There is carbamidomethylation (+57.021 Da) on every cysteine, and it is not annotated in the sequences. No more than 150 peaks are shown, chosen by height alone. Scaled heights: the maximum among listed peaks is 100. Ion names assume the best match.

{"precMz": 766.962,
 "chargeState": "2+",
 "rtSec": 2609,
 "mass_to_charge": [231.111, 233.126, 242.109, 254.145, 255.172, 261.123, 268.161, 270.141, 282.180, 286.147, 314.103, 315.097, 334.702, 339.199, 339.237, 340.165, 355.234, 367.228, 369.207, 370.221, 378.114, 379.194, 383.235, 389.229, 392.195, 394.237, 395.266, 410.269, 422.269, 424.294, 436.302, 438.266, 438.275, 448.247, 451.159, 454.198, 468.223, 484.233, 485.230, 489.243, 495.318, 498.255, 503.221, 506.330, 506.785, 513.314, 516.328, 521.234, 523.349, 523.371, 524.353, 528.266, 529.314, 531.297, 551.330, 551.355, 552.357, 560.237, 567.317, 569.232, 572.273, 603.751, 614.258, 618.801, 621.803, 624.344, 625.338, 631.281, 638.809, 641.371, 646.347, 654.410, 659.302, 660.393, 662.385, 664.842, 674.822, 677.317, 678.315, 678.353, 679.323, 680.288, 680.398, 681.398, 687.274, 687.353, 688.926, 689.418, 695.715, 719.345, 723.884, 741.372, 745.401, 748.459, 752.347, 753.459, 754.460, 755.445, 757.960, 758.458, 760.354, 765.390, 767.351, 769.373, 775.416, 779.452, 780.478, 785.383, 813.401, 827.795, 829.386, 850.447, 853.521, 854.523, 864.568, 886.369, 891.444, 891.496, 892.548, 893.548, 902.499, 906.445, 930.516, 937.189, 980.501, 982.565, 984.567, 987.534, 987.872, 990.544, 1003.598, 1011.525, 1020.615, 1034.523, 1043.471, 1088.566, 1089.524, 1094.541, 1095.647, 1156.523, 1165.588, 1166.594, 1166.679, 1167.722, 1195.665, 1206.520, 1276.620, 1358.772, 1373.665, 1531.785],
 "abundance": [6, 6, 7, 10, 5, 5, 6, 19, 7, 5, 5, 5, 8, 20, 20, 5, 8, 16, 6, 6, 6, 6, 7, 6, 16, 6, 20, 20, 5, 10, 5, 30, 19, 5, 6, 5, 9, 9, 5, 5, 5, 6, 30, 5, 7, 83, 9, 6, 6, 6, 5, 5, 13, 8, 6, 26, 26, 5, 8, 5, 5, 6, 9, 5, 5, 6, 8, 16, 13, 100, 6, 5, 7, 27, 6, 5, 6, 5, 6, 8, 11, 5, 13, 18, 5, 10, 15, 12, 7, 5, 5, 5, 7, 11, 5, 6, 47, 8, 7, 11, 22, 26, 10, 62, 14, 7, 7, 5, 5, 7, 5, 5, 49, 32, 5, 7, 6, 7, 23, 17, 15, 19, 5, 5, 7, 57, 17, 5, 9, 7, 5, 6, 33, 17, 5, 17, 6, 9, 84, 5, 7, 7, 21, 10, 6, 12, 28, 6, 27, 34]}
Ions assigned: 513.31 = y4, 641.37 = y5 +Q, 754.46 = y6 +L, 853.52 = y7 +V, 982.57 = y8 +E, 1095.65 = y9 +I, 1166.68 = y10 +A, 688.93 = y12++ +PI, 254.15 = b3 +VGP, 367.23 = b4 +I, 438.28 = b5 +A, 551.36 = b6 +I, 680.40 = b7 +E, 779.45 = b8 +V, 892.55 = b9 +L, 1020.62 = b10 +Q, 286.15 = y2-NH3, 624.34 = y5-NH3, 662.39 = b7-H2O, 1003.60 = b10-NH3, 339.24 = a4, 757.96 = precursor-H2O++, 758.46 = precursor-NH3++, 282.18 = internal-PIA, 339.20 = internal-LQP, 395.27 = internal-PIAI, 854.52 = y7 isotope, 893.55 = b9 isotope
Suggested sequence: VGPIAIEVLQPLQR
P(correct): 0.99
PTMs: none | Calculated mass: 1531.9086 Da | Backbone bonds with an ion: 9 of 13 | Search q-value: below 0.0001 | Observed mass: 1531.909 Da | Stretches of unproven order: V1-G2, P11-R14

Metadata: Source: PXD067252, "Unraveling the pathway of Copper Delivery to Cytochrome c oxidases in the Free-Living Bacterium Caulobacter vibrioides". Organism(s): Caulobacter vibrioides NA1000. Recorded for this sample: strain: NA1000; material: whole cells. Proteolytic enzyme: trypsin. Measured on timsTOF Pro.